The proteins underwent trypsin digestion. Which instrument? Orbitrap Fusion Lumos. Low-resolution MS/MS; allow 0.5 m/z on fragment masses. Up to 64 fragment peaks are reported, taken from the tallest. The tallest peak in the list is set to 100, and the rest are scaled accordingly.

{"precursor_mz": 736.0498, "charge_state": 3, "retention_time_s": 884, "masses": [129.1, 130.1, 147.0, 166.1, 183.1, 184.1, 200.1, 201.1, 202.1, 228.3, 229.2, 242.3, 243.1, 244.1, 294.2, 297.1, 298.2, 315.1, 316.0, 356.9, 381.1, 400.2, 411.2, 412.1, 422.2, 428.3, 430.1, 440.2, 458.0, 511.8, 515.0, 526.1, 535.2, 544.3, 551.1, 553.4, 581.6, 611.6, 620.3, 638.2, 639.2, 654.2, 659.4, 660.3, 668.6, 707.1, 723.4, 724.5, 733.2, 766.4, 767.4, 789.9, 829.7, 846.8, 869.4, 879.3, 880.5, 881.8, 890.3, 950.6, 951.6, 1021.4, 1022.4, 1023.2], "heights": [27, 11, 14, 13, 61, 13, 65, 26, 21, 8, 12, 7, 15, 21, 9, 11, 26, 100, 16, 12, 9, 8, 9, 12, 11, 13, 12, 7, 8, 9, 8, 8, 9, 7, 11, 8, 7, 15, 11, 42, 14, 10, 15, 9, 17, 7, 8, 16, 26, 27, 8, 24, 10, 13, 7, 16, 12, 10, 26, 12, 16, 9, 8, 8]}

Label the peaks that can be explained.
[(147.0, "y1 +K"), (422.2, "y3 +FQ"), (551.1, "y4 +E"), (638.2, "y5 +S"), (766.4, "y6 +K"), (879.3, "y7 +L"), (950.6, "y8 +A"), (611.6, "y11^2 +TVA"), (668.6, "y12^2 +N"), (733.2, "y13^2 +E"), (789.9, "y14^2 +L"), (846.8, "y15^2 +N"), (890.3, "y16^2 +S"), (200.1, "b2 +AQ"), (315.1, "b3 +D"), (428.3, "b4 +L"), (515.0, "b5 +S"), (129.1, "y1-H2O"), (183.1, "b2-NH3"), (297.1, "b3-H2O"), (411.2, "b4-NH3"), (400.2, "a4"), (1021.4, "y9 or b19-H2O^2"), (639.2, "y5 isotope"), (767.4, "y6 isotope")]

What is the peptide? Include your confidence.
AQDLSNLENTVAALKSEFQK
Confidence: 99%

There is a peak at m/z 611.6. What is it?
m/z 611.6 is assigned as y11^2, that is, the last 11 residues (TVAALKSEFQK), charge 2+.

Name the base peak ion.
Identity of m/z 315.1: b3 - the first 3 residues (AQD), charge 1+.

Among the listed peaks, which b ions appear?
b2, b3, b4 and b5.

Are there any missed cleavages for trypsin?
The count is 1, after K15.